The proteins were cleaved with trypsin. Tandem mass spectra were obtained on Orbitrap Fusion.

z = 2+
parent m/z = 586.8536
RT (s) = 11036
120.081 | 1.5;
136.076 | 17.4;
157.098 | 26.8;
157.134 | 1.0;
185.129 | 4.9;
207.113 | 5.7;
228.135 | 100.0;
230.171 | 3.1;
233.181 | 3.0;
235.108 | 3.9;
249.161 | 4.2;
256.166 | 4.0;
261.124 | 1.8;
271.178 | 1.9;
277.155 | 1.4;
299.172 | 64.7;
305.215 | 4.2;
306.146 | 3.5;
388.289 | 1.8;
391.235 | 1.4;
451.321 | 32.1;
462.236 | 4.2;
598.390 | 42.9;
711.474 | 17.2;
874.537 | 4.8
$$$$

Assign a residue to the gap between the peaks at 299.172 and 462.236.
The gap is 163.064, which matches tyrosine (Y), residue mass 163.063.

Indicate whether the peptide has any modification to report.
Yes, this peptide carries a TMTpro tag on K7.

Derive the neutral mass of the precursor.
The neutral mass is 1171.693 Da, from (m/z − 1.00728) × 2.

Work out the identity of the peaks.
[(451.321, "y1+"), (598.390, "y2+"), (711.474, "y3+"), (874.537, "y4+"), (228.135, "b2+"), (299.172, "b3+"), (462.236, "b4+"), (271.178, "a3+"), (207.113, "AY-CO internal"), (235.108, "AY internal"), (249.161, "YI-CO internal"), (277.155, "YI internal"), (120.081, "immonium F"), (136.076, "immonium Y"), (305.215, "intact tag")]

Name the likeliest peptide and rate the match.
QVAYIFK[+304.2071] [0.98]